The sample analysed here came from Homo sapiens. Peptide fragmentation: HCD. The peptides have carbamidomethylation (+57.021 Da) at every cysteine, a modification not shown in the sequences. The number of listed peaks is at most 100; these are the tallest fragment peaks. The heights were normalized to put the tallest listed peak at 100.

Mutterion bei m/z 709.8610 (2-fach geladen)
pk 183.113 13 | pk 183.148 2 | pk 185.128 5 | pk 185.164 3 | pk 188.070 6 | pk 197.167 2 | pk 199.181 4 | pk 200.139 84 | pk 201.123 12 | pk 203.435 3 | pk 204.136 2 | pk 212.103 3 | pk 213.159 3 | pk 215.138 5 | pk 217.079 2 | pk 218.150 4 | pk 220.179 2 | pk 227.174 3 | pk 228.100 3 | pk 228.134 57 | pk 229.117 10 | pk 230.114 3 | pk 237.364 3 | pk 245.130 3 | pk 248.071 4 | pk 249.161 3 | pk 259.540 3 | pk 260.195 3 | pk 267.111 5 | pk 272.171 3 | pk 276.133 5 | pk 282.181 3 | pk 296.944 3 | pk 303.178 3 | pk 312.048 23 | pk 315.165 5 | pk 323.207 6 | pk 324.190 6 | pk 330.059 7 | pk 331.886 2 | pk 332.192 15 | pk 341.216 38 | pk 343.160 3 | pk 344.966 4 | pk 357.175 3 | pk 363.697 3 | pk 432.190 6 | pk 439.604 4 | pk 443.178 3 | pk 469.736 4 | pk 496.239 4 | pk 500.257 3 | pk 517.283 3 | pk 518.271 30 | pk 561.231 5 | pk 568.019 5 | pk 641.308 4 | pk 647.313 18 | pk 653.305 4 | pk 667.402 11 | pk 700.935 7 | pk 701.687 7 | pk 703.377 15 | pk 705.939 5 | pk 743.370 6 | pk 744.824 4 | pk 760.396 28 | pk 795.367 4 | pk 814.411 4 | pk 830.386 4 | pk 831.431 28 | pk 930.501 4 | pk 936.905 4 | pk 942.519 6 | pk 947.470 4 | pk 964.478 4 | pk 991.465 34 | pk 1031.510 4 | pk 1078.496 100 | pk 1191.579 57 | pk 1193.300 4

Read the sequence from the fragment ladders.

The 2+ precursor at m/z 709.8610 corresponds to a neutral mass of 1417.707 Da.

The y series goes from the C-terminus, and its starting value is water plus a proton (19.018):
y2 218.150: +199.132 = maybe A + K; order not shown
y3 332.192: +114.042 = N
y4 518.271: +186.079 = W
y5 647.313: +129.042 = E
y6 760.396: +113.083 = L/I
y7 831.431: +71.035 = A
y8 991.465: +160.034 = C(+57.02)
y9 1078.496: +87.031 = S
y10 1191.579: +113.083 = L/I
From the last y ion to the whole peptide (MH+): 227.14 = maybe A + R, or L/I + N, or Q + V; order not shown

For the b series, read from the N-terminus and start from a proton (1.007):
b2 228.134: +227.127 = maybe A + R, or L/I + N, or Q + V; order not shown
b3 341.216: +113.082 = L/I

Together the steps give (227.127 Da)LSCALEWN(199.132 Da), with each open stretch written as its mass. Any L could be I.

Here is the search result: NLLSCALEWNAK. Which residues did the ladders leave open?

- NL: calculated 227.127, observed 227.127
- AK: calculated 199.132, observed 199.132
Whole peptide: calculated 1417.702 Da, measured 1417.707.

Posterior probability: 99%
Fragment assignments: 218.150 -> y(2); 332.192 -> y(3); 518.271 -> y(4); 647.313 -> y(5); 760.396 -> y(6); 831.431 -> y(7); 991.465 -> y(8); 496.239 -> y(8)++; 1078.496 -> y(9); 1191.579 -> y(10); 228.134 -> b(2); 341.216 -> b(3); 201.123 -> y(2)-NH3; 315.165 -> y(3)-NH3; 500.257 -> y(4)-H2O; 743.370 -> y(6)-NH3; 814.411 -> y(7)-NH3; 323.207 -> b(3)-H2O; 324.190 -> b(3)-NH3; 641.308 -> b(6)-H2O; 200.139 -> a(2); 185.128 -> int AL; 199.181 -> int LL-CO; 227.174 -> int LL; 248.071 -> int SC; 432.190 -> int LSCA